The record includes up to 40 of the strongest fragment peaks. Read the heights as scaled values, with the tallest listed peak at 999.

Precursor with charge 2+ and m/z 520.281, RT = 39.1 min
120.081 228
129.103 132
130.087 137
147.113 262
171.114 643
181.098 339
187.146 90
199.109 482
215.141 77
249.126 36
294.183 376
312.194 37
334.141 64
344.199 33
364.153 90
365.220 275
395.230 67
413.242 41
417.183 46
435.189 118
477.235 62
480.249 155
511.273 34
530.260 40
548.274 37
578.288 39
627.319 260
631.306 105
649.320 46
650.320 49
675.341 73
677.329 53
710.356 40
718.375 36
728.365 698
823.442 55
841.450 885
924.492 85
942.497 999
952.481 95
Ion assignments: y1 +K 147.113, y2 +F 294.183, y3 +A 365.220, y4 +D 480.249, y5 +F 627.319, y6 +T 728.365, y7 +L 841.450, y8 +T 942.497, b2 +PT 199.109, b3 +L 312.194, b4 +T 413.242, b6 +FD 675.341, y1-H2O 129.103, y1-NH3 130.087, y6-H2O 710.356, y7-H2O 823.442, y8-H2O 924.492, b2-H2O 181.098, b4-H2O 395.230, a2 171.114, precursor-H2O(2+) 511.273, internal TL-CO 187.146, internal TL 215.141, internal TF 249.126, internal FDA 334.141, internal TFD 364.153, internal TFDA 435.189, internal LTFD 477.235, Imm-F 120.081
Potential peptides:
#1 PTLTFDAFK (prob. 99%)
Modified residues: none
Explained intensity: 92%
Bonds covered: 8 of 8
Source protein: Peptidase M16 (C3Y92_01585, A0A4P6HFW0)
Termini: one end was not made by the enzyme
Order taken from the database: none

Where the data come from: Sample details: material: cells; genotype: wild type; treatment: electron donor: methanol; dose: 20 mM; medium: sulfate basal medium with cobalt and vitamin B12; time: mid-exponential phase. Proteolysis was carried out with trypsin. The instrument was Orbitrap Exploris 480, and the fragmentation method was HCD.